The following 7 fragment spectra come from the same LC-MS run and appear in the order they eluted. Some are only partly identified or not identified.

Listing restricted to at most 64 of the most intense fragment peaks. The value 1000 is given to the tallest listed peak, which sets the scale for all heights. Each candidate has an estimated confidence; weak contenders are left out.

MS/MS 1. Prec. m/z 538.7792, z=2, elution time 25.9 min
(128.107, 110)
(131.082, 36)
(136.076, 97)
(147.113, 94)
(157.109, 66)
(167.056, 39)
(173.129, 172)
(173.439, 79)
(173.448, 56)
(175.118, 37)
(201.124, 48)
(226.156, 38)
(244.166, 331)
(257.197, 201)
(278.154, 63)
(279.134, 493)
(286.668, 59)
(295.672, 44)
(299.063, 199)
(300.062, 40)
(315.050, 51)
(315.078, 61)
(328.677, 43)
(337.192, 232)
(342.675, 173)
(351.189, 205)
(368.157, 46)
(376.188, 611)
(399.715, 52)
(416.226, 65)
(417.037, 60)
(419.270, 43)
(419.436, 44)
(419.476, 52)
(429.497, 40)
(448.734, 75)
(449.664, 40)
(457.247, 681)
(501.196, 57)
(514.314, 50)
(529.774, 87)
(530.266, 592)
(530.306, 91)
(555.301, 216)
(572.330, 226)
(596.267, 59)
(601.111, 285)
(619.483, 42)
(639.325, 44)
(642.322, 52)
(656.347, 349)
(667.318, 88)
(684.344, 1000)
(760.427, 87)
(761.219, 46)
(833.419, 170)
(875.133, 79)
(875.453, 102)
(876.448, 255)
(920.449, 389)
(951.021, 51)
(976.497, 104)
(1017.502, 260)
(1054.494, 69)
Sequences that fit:
* RSATREPPY [95%]
Mods: none; Theoretical neutral mass: 1075.5411 Da; Precursor mass error: +2.6 ppm; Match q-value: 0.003
Annotated peaks:
136.076	immonium Y
278.154	b5-NH3 2+
279.134	y2
286.668	b5 2+
342.675	b6-NH3 2+
351.189	b6 2+
376.188	y3
399.715	b7 2+
416.226	b4
529.774	parent-H2O 2+
530.266	parent-NH3 2+
555.301	b5-NH3
572.330	b5
684.344	b6-NH3
833.419	y7
920.449	y8

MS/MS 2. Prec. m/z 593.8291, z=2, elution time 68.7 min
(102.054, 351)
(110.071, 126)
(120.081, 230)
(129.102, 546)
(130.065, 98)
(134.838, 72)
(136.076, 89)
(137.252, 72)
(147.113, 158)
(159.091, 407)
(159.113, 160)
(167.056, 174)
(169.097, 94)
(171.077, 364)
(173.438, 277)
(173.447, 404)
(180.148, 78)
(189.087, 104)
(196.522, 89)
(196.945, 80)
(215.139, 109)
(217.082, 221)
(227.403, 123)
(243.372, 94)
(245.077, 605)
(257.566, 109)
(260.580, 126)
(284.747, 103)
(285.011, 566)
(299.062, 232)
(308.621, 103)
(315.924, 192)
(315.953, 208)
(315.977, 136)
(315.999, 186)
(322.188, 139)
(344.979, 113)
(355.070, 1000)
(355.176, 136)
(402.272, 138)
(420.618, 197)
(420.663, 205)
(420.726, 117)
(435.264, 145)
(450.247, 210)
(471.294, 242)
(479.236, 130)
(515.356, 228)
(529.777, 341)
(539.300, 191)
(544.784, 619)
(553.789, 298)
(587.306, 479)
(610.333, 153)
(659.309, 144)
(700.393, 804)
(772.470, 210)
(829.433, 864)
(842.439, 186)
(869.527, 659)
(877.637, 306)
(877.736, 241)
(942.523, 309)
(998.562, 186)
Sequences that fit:
* STEPAWLALAK [98%]
Mods: none; Theoretical neutral mass: 1185.6394 Da; Precursor mass error: +3.6 ppm; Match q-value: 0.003
Annotated peaks:
102.054	immonium E
129.102	y1-H2O
147.113	y1
159.091	immonium W
171.077	b2-H2O
189.087	b2
402.272	y4
435.264	y8 2+
515.356	y5
772.470	y7
869.527	y8
998.562	y9

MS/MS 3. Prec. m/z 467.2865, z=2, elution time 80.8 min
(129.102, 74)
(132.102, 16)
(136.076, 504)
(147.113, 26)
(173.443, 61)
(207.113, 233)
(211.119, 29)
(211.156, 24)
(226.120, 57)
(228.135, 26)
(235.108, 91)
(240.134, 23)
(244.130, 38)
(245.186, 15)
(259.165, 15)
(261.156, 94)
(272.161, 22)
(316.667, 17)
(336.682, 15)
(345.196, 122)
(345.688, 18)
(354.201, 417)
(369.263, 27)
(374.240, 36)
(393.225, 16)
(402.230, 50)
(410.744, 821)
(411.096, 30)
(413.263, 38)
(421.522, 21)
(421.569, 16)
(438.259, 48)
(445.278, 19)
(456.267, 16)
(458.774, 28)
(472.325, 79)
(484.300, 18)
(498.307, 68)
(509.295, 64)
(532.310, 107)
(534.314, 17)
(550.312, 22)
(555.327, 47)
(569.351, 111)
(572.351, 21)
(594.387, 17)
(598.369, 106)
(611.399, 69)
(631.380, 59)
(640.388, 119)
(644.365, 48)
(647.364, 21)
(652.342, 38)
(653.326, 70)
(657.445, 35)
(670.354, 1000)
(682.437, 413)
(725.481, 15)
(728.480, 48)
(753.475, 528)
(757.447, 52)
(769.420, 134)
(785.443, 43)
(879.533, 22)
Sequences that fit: not identified

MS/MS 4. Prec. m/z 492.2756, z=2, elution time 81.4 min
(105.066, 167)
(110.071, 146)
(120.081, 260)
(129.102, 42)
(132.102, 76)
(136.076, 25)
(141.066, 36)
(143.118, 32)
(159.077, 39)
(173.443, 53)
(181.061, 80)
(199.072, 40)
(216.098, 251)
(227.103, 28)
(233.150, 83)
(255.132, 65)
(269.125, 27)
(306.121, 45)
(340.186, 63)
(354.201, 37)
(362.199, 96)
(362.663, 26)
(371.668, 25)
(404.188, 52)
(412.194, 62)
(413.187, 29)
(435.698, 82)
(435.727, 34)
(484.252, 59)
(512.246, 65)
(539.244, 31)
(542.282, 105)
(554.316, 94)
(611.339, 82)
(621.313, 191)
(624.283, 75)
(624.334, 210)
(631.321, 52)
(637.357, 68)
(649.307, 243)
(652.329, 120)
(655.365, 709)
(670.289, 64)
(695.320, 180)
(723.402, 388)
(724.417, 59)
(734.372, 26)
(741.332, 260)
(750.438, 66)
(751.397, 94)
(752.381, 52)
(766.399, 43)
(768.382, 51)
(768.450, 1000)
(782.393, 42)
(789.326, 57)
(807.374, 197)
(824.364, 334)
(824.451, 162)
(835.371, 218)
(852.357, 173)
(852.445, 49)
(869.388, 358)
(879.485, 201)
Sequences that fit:
* QSLPLPDTI [45%]
* SAGLIPSPEL [15%]
* QSKRNHTL [5%]
Annotated peaks, taking the likeliest candidate:
132.102	y1
199.072	b2-NH3
216.098	b2
233.150	y2
637.357	y6-H2O
655.365	y6
723.402	a7
734.372	b7-NH3
750.438	y7-H2O
751.397	b7
768.450	y7
824.451	a8
852.445	b8

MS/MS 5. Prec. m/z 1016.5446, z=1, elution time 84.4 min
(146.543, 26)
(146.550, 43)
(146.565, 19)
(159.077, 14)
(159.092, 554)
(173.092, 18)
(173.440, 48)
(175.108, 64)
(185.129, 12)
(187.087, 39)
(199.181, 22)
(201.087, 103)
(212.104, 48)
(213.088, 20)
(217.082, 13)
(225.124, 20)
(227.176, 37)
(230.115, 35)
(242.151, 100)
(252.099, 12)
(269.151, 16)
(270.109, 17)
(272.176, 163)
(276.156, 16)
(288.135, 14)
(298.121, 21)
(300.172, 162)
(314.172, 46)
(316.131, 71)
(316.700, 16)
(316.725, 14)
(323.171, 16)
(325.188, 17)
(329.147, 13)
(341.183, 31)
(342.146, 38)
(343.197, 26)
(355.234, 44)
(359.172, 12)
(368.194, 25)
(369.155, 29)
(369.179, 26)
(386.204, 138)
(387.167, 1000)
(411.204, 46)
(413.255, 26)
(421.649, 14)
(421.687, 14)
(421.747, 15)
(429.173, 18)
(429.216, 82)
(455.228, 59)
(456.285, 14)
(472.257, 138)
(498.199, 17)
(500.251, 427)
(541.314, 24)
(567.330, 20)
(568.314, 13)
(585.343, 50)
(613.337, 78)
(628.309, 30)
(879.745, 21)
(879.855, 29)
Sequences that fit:
* AEWLIQTGV [90%]
Mods: none; Theoretical neutral mass: 1015.5338 Da; Precursor mass error: +3.4 ppm; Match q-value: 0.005
Annotated peaks:
159.077	internal TG
159.092	immonium W
173.092	a2
175.108	y2
199.181	internal LI-CO
201.087	b2
212.104	internal QT-H2O
227.176	internal LI
230.115	internal QT
242.151	internal IQ
272.176	internal WL-CO
276.156	y3
288.135	internal EW-CO
298.121	internal EW-H2O
300.172	internal WL
316.131	internal EW
325.188	internal IQT-H2O
343.197	internal IQT
355.234	internal LIQ
359.172	a3
386.204	y4-H2O
387.167	b3
411.204	internal EWL-H2O
413.255	internal WLI
429.216	internal EWL
456.285	internal LIQT
472.257	a4
500.251	b4
541.314	internal WLIQ
585.343	a5
613.337	b5

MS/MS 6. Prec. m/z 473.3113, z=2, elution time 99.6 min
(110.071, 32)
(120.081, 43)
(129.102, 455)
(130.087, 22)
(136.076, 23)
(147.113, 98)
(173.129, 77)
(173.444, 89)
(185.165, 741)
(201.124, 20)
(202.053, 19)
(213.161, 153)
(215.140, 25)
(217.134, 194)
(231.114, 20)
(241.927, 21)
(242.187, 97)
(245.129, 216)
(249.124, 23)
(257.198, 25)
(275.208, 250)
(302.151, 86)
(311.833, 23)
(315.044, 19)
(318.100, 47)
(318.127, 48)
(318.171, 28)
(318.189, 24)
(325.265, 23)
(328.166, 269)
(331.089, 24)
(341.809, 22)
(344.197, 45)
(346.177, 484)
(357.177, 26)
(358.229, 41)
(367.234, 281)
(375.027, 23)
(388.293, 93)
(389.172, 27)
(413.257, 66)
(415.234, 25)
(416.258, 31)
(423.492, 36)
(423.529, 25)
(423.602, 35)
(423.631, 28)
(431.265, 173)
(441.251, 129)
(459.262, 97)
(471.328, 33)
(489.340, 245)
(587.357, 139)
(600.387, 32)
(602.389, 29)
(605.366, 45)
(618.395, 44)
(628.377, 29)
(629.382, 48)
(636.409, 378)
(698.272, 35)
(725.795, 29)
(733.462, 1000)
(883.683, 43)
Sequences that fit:
* VIPFTIKK [98%]
Mods: none; Theoretical neutral mass: 944.6059 Da; Precursor mass error: +2.3 ppm; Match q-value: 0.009
Annotated peaks:
120.081	immonium F
129.102	y1-H2O
130.087	y1-NH3
147.113	y1
185.165	a2
213.161	b2
215.140	internal TI
217.134	internal PF-CO
231.114	internal FT-H2O
242.187	internal IK
245.129	internal PF
249.124	internal FT
257.198	y2-H2O
275.208	y2
328.166	internal PFT-H2O
346.177	internal PFT
358.229	y6-H2O 2+
367.234	y6 2+
388.293	y3
459.262	internal IPFT
471.328	y4-H2O
489.340	y4
587.357	internal PFTIK
618.395	y5-H2O
636.409	y5
733.462	y6

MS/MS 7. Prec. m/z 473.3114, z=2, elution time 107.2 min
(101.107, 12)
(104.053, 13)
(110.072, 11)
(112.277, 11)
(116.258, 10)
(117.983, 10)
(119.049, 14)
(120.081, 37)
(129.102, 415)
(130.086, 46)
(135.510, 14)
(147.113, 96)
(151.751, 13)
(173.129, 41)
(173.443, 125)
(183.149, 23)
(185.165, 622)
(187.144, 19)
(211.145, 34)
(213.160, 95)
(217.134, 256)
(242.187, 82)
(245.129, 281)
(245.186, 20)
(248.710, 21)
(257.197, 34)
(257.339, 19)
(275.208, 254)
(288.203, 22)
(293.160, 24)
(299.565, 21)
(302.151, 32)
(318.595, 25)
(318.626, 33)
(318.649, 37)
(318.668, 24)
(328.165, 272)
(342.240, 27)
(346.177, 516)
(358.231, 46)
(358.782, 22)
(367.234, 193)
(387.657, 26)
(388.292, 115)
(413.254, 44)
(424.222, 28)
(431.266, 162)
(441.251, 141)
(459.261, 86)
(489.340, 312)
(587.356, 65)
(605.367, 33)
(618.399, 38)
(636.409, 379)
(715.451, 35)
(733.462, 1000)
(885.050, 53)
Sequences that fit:
* VIPFTIKK [98%]
Mods: none; Theoretical neutral mass: 944.6059 Da; Precursor mass error: +2.5 ppm; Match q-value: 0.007
Annotated peaks:
101.107	immonium K
120.081	immonium F
129.102	y1-H2O
130.086	y1-NH3
147.113	y1
183.149	internal IP-CO
185.165	a2
211.145	internal IP
213.160	b2
217.134	internal PF-CO
242.187	internal IK
245.129	internal PF
257.197	y2-H2O
275.208	y2
328.165	internal PFT-H2O
346.177	internal PFT
358.231	y6-H2O 2+
367.234	y6 2+
388.292	y3
459.261	internal IPFT
489.340	y4
587.356	internal PFTIK
618.399	y5-H2O
636.409	y5
715.451	y6-H2O
733.462	y6

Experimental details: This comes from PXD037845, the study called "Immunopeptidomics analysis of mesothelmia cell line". Sample source (organism): Homo sapiens. No enzymatic digestion preceded the measurement of these peptides. Mass spectrometer used: Orbitrap Fusion.